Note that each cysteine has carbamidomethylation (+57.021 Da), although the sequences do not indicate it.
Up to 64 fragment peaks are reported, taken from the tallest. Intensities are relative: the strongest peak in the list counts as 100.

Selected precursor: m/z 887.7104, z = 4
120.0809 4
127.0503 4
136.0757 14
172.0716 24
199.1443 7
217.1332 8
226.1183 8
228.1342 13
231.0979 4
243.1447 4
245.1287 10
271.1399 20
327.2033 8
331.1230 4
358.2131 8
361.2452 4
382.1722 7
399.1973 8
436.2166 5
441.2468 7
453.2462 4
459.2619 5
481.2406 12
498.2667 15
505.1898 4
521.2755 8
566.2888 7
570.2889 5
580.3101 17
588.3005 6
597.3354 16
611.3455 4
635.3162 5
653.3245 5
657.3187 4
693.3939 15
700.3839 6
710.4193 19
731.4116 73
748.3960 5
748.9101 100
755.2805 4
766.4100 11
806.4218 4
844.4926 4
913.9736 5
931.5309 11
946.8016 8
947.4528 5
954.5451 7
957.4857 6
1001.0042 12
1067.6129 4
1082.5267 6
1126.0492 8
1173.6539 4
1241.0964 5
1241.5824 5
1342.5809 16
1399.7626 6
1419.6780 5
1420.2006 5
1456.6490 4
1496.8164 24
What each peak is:
* 635.32 = y5
* 748.40 = y6
* 1173.65 = y10
* 1399.76 = y12
* 700.38 = y12^2
* 1496.82 = y13
* 748.91 = y13^2
* 806.42 = y14^2
* 913.97 = y16^2
* 957.49 = y17^2
* 1001.00 = y18^2
* 1082.53 = y19^2
* 1126.05 = y20^2
* 1241.10 = y22^2
* 1419.68 = y25^2
* 946.80 = y25^3
* 172.07 = b2
* 271.14 = b3
* 399.20 = b4
* 498.27 = b5
* 597.34 = b6
* 710.42 = b7
* 954.55 = b9
* 1067.61 = b10
* 382.17 = b4-17
* 481.24 = b5-17
* 580.31 = b6-17
* 693.39 = b7-17
* 243.14 = a3
* 199.14 = int. VV
* 217.13 = int. PF-28
* 228.13 = int. VQ
* 231.10 = int. TE
* 245.13 = int. PF
* 327.20 = int. VQV
* 331.12 = int. SQD
* 358.21 = int. IPF
* 441.25 = int. NVQV
* 459.26 = int. PFLT
* 588.30 = int. PFLTE
* 120.08 = imm F
* 136.08 = imm Y
Sequences that fit:
- GNVQVVIPFLTESYSSSQDPPEKSIPICTLKN | 99%
Modifications: only the fixed ones
Calculated monoisotopic mass: 3546.7916 Da
Bonds covered: 19 of 31
Neutral mass: 3546.812 Da
Order not shown by the fragments: G1-N2, P8-F9, T11-E12, S17-Q18, P21-E22, K23-P26, C28-N32

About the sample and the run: Sample organism: Homo sapiens. The sample: extract: diGly (K-epsilon-GG) ubiquitin remnant enrichment; method: triplex SILAC (light/medium/heavy), basic reversed-phase fractionation, Q Exactive; silac mix: light DMSO, medium lenalidomide 1 uM, heavy lenalidomide 10 uM; fraction: 5. Spectra were acquired by HCD fragmentation.